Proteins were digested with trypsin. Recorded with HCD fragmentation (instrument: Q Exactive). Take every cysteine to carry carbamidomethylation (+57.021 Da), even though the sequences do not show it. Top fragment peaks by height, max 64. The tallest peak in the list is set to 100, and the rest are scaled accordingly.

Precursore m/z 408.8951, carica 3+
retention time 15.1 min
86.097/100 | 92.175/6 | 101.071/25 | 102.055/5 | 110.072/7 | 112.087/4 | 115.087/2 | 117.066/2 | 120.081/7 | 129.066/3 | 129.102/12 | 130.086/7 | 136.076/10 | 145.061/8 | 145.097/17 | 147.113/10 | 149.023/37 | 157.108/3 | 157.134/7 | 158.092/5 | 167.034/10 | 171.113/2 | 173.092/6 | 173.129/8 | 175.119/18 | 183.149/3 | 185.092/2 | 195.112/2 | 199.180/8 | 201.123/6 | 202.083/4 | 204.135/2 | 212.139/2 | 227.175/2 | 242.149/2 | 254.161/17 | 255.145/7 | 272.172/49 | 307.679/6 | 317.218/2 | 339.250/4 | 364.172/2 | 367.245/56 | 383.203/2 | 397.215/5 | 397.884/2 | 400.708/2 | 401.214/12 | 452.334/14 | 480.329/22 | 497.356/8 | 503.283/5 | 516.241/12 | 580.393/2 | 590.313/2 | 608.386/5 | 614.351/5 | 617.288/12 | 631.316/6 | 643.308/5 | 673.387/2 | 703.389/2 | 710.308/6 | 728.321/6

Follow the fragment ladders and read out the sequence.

The precursor m/z of 408.8951 at charge 3+ translates to a neutral mass of 1223.663 Da.

y ladder, read from the C-terminal end, beginning with water plus a proton (19.018):
y1 175.119: +156.101 = R
y2 272.172: +97.053 = P
y3 401.214: +129.042 = E
y4 516.241: +115.027 = D
y5 617.288: +101.047 = T
Gap from the last y ion to MH+: 607.38 = unidentified residues

b ladder as read from the N-terminus, with a proton (1.007) as the base:
b2 254.161: +253.154 = a gap (could be P + R, in either order)
b3 367.245: +113.084 = L/I
b4 480.329: +113.084 = L/I
b5 608.386: +128.057 = Q

Reading, N- to C-terminus: [253.154 Da]LLQTDEPR (unresolved stretches are given as masses). Leu and Ile weigh the same, so both are written L.

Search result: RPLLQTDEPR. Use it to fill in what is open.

RP accounts for the 253.154 gap (calc. 253.154).
Total: 1223.662 Da calculated, 1223.663 Da from the precursor.

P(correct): 99%
Peaks accounted for: 86.097 [immonium L/I], 367.245 [b3], 272.172 [y2], 101.071 [immonium Q], 480.329 [b4], 175.119 [y1], 254.161 [b2], 452.334 [a4], 401.214 [y3], 617.288 [y5], 516.241 [y4], 199.180 [LL-CO internal], 255.145 [y2-NH3], 728.321 [y6-NH3], 608.386 [b5], 102.055 [immonium E], 158.092 [y1-NH3], 112.087 [immonium R-NH3], 339.250 [a3], 157.108 [y1-H2O], 383.203 [y3-H2O], 580.393 [a5], 227.175 [LL internal], 242.149 [LQ internal], 364.172 [y6-H2O^2]